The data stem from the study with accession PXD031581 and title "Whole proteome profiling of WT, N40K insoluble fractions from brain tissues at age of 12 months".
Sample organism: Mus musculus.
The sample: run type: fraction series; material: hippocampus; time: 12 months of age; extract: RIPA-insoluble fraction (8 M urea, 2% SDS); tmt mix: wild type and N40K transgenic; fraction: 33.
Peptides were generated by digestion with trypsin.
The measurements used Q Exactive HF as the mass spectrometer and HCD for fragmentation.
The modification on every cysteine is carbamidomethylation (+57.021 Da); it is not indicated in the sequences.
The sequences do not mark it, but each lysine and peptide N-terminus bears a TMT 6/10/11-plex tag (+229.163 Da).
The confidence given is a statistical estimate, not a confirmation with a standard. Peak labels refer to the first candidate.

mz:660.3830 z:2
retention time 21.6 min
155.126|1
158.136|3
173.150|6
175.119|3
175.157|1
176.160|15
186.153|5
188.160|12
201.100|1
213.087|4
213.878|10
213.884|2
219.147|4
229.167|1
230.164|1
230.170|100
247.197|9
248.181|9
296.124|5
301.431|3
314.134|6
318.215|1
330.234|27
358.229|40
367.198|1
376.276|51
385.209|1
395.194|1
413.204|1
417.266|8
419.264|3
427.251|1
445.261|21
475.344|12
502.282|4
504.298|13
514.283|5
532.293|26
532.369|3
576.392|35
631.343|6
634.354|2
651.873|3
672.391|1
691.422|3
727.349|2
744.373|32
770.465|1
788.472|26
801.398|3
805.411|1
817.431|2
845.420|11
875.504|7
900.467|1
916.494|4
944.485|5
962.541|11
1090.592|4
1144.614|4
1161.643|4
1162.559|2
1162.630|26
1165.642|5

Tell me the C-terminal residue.
Lysine, symbol K.

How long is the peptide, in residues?
Peptide length = 8 residues.

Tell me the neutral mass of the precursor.
The expression (m/z − 1.00728) × 2 evaluates to 1318.751 Da.

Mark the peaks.
376.276 [y1], 475.344 [y2], 576.392 [y3], 691.422 [y4], 788.472 [y5], 875.504 [y6], 962.541 [y7], 358.229 [b1], 445.261 [b2], 532.293 [b3], 744.373 [b5], 845.420 [b6], 944.485 [b7], 770.465 [y5-18], 427.251 [b2-18], 514.283 [b3-18], 727.349 [b5-17], 330.234 [a1], 417.266 [a2], 504.298 [a3], 817.431 [a6], 916.494 [a7], 651.873 [prec-17^2], 213.087 [int PD], 296.124 [int PDT-18], 314.134 [int PDT], 413.204 [int PDTV], 230.170 [tag ion]

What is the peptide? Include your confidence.
- QSSPDTVK (confidence 99%)

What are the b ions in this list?
b1, b2, b3, b5, b6 and b7.